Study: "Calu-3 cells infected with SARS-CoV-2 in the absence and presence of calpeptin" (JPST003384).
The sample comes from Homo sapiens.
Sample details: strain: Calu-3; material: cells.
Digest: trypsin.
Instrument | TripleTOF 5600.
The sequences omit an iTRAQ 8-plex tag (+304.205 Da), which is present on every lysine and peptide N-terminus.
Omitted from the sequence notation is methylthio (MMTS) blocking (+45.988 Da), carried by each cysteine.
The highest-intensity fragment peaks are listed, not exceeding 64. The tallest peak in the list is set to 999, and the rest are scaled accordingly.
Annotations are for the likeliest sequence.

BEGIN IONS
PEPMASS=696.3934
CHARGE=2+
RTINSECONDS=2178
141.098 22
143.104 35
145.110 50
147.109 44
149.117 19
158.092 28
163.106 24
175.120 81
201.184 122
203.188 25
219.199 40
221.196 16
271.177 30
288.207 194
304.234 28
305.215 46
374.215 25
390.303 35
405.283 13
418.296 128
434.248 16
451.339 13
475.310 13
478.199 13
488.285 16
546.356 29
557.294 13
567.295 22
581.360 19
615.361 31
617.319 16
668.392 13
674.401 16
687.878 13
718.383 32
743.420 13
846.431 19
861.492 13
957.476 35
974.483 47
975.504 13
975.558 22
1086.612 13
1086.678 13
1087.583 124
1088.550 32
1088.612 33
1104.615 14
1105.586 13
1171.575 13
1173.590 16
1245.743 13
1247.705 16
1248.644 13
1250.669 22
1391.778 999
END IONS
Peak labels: 175.120 = y1 | 288.207 = y2 | 488.285 = y4 | 617.319 = y5 | 718.383 = y6 | 846.431 = y7 | 974.483 = y8 | 418.296 = b1 | 546.356 = b2 | 674.401 = b3 | 975.558 = b6 | 158.092 = y1-NH3 | 271.177 = y2-NH3 | 957.476 = y8-NH3 | 390.303 = a1 | 687.878 = precursor-NH3^2+ | 1391.778 = precursor | 305.215 = intact tag
Candidate sequences: {"LQQTEAELR": "very strong"}
Modified residues: only the fixed ones; Calculated monoisotopic mass: 1390.7723 Da; Error: -0.0 ppm; Explained intensity: 64%; Bond coverage: 8 of 8; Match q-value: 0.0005; Protein: Valine--tRNA ligase (VARS1, P26640); Protein positions: 1243-1251; Species: Homo sapiens; Measured neutral mass: 1390.772 Da; Stretches of unproven order: none